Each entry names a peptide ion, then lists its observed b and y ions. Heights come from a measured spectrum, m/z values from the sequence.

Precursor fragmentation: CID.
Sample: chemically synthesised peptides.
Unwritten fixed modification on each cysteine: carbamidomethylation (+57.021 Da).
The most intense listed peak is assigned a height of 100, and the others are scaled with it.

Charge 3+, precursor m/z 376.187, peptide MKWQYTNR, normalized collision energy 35
m/z 574.281 intensité 1 b4
m/z 553.273 intensité 8 y4
m/z 498.257 intensité 100 y7^2
m/z 434.209 intensité 12 y6^2
m/z 419.699 intensité 1 b6^2
m/z 390.210 intensité 15 y3
m/z 289.162 intensité 6 y2
m/z 277.140 intensité 3 y4^2
m/z 260.143 intensité 2 b2
m/z 175.119 intensité 1 y1
m/z 130.575 intensité 1 b2^2

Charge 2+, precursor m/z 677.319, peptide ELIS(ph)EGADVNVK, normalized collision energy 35
m/z 1224.587 intensité 5 y11
m/z 1207.524 intensité 13 b11
m/z 1111.503 intensité 5 y10
m/z 1108.456 intensité 3 b10
m/z 998.419 intensité 22 y9
m/z 994.413 intensité 3 b9
m/z 895.344 intensité 21 b8
m/z 831.421 intensité 5 y8
m/z 780.318 intensité 2 b7
m/z 709.280 intensité 4 b6
m/z 702.378 intensité 40 y7
m/z 652.259 intensité 14 b5
m/z 645.357 intensité 100 y6
m/z 612.797 intensité 30 y11^2
m/z 574.320 intensité 19 y5
m/z 556.255 intensité 21 y10^2
m/z 523.216 intensité 3 b4
m/z 499.713 intensité 8 y9^2
m/z 459.293 intensité 15 y4
m/z 416.214 intensité 3 y8^2
m/z 360.224 intensité 24 y3
m/z 356.218 intensité 8 b3
m/z 351.693 intensité 3 y7^2
m/z 323.182 intensité 2 y6^2
m/z 246.181 intensité 13 y2
m/z 243.134 intensité 18 b2

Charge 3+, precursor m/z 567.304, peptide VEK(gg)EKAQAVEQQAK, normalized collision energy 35
m/z 1097.595 intensité 1 b9
m/z 998.527 intensité 7 b8
m/z 972.511 intensité 2 y9
m/z 927.489 intensité 5 b7
m/z 901.474 intensité 7 y8
m/z 800.918 intensité 21 y13^2
m/z 799.431 intensité 19 b6
m/z 777.400 intensité 28 b13^2
m/z 773.415 intensité 79 y7
m/z 741.881 intensité 14 b12^2
m/z 736.397 intensité 63 y12^2
m/z 728.394 intensité 70 b5
m/z 702.378 intensité 73 y6
m/z 677.852 intensité 3 b11^2
m/z 615.328 intensité 6 y11^2
m/z 613.822 intensité 17 b10^2
m/z 603.310 intensité 90 y5
m/z 600.299 intensité 5 b4
m/z 550.807 intensité 15 y10^2
m/z 549.301 intensité 100 b9^2
m/z 499.767 intensité 70 b8^2
m/z 486.759 intensité 18 y9^2
m/z 474.267 intensité 23 y4
m/z 471.256 intensité 6 b3
m/z 464.248 intensité 43 b7^2
m/z 451.241 intensité 13 y8^2
m/z 400.219 intensité 16 b6^2
m/z 387.211 intensité 3 y7^2
m/z 364.701 intensité 4 b5^2
m/z 351.693 intensité 9 y6^2
m/z 346.208 intensité 5 y3
m/z 302.158 intensité 2 y5^2
m/z 300.653 intensité 4 b4^2
m/z 237.637 intensité 2 y4^2
m/z 229.118 intensité 22 b2
m/z 218.150 intensité 6 y2

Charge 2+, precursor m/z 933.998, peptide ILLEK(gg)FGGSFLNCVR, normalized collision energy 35
m/z 1692.878 intensité 12 b14
m/z 1640.821 intensité 3 y13
m/z 1593.809 intensité 2 b13
m/z 1527.737 intensité 7 y12
m/z 1433.779 intensité 8 b12
m/z 1398.695 intensité 21 y11
m/z 1319.736 intensité 18 b11
m/z 1206.652 intensité 11 b10
m/z 1156.557 intensité 92 y10
m/z 1059.583 intensité 10 b9
m/z 1009.488 intensité 100 y9
m/z 972.551 intensité 7 b8
m/z 952.467 intensité 35 y8
m/z 915.530 intensité 38 b7
m/z 895.445 intensité 22 y7
m/z 877.456 intensité 26 y14^2
m/z 858.508 intensité 37 b6
m/z 846.943 intensité 2 b14^2
m/z 820.914 intensité 59 y13^2
m/z 808.413 intensité 24 y6
m/z 797.408 intensité 1 b13^2
m/z 764.372 intensité 12 y12^2
m/z 717.393 intensité 2 b12^2
m/z 711.440 intensité 27 b5
m/z 699.851 intensité 24 y11^2
m/z 661.345 intensité 26 y5
m/z 603.830 intensité 1 b10^2
m/z 578.782 intensité 2 y10^2
m/z 548.261 intensité 35 y4
m/z 486.779 intensité 3 b8^2
m/z 476.737 intensité 1 y8^2
m/z 469.302 intensité 6 b4
m/z 434.218 intensité 15 y3
m/z 340.259 intensité 2 b3

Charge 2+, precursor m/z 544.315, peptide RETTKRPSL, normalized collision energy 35
m/z 931.521 intensité 5 y8
m/z 802.478 intensité 5 y7
m/z 772.442 intensité 2 b6
m/z 616.341 intensité 4 b5
m/z 600.383 intensité 3 y5
m/z 488.246 intensité 100 b4
m/z 478.767 intensité 3 b8^2
m/z 472.288 intensité 1 y4
m/z 466.264 intensité 7 y8^2
m/z 435.251 intensité 2 b7^2
m/z 387.199 intensité 17 b3
m/z 316.187 intensité 5 y3

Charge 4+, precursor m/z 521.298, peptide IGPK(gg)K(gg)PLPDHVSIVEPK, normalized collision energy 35
m/z 1120.600 intensité 3 y10
m/z 855.489 intensité 2 b14^2
m/z 805.954 intensité 2 b13^2
m/z 786.941 intensité 2 y13^2
m/z 771.461 intensité 1 y7
m/z 752.441 intensité 7 b5
m/z 705.896 intensité 1 b11^2
m/z 672.393 intensité 8 y6
m/z 665.872 intensité 100 y12^2
m/z 656.362 intensité 17 b10^2
m/z 646.027 intensité 2 b16^3
m/z 638.027 intensité 27 y15^3
m/z 617.346 intensité 3 y11^2
m/z 613.676 intensité 15 b15^3
m/z 605.676 intensité 1 y14^3
m/z 587.833 intensité 1 b9^2
m/z 585.361 intensité 3 y5
m/z 570.661 intensité 2 b14^3
m/z 560.803 intensité 37 y10^2
m/z 537.639 intensité 2 b13^3
m/z 512.277 intensité 7 y9^2
m/z 510.303 intensité 8 b4
m/z 499.944 intensité 3 b12^3
m/z 481.793 intensité 26 b7^2
m/z 472.277 intensité 3 y4
m/z 470.933 intensité 7 b11^3
m/z 454.764 intensité 3 y8^2
m/z 444.250 intensité 28 y12^3
m/z 437.910 intensité 3 b10^3
m/z 425.251 intensité 3 b6^2
m/z 386.234 intensité 2 y7^2
m/z 376.724 intensité 48 b5^2
m/z 374.205 intensité 1 y10^3
m/z 373.208 intensité 1 y3
m/z 353.882 intensité 2 b8^3
m/z 244.166 intensité 7 y2
m/z 171.113 intensité 2 b2

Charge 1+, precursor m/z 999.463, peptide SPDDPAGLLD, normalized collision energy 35
m/z 912.431 intensité 2 y9
m/z 866.425 intensité 100 b9
m/z 753.341 intensité 71 b8
m/z 700.351 intensité 6 y7
m/z 640.257 intensité 6 b7
m/z 585.324 intensité 35 y6
m/z 583.236 intensité 9 b6
m/z 415.146 intensité 3 b4